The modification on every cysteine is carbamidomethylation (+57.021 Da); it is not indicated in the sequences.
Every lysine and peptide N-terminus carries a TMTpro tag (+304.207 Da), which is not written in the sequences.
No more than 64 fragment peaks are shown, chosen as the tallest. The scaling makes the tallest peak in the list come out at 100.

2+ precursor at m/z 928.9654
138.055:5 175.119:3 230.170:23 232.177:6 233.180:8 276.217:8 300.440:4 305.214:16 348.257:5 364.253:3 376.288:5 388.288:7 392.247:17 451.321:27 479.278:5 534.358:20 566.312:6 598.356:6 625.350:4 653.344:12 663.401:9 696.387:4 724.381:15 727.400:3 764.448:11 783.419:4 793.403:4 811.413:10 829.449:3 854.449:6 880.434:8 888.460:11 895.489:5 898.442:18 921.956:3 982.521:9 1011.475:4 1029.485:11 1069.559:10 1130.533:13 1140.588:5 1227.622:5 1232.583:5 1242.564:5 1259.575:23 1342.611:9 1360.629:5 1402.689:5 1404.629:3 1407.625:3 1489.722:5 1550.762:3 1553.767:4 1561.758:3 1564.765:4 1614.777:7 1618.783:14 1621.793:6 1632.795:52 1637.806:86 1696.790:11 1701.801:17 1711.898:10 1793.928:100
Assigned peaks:
451.32,y1
598.36,y2
727.40,y3
392.25,b1
479.28,b2
566.31,b3
653.34,b4
724.38,b5
811.41,b6
898.44,b7
1029.49,b8
1130.53,b9
1259.58,b10
534.36,y2-CH4SO
663.40,y3-CH4SO
764.45,y4-CH4SO
895.49,y5-CH4SO
982.52,y6-CH4SO
1069.56,y7-CH4SO
1140.59,y8-CH4SO
1227.62,y9-CH4SO
793.40,b6-H2O
880.43,b7-H2O
1011.48,b8-H2O
1342.61,b11-CH4SO
364.25,a1
625.35,a4
696.39,a5
783.42,a6
305.21,cleaved tag
What it could be: {"SSSSASSMTEM(ox)K": 0.99}
Chemical formula: C62[13C]14H131N15[15N]4O29S2
Bond coverage: 11 of 11
From protein: Titin (TTN, Q8WZ42)
Precursor neutral mass: 1855.916 Da

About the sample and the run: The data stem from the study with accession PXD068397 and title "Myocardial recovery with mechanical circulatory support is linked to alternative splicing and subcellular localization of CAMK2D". The sample analysed here came from Homo sapiens. Enzymatic digestion was performed using trypsin. MS used: Q Exactive HF-X. Multiply charged fragments may be listed at their singly charged m/z, since the data were charge-deconvoluted.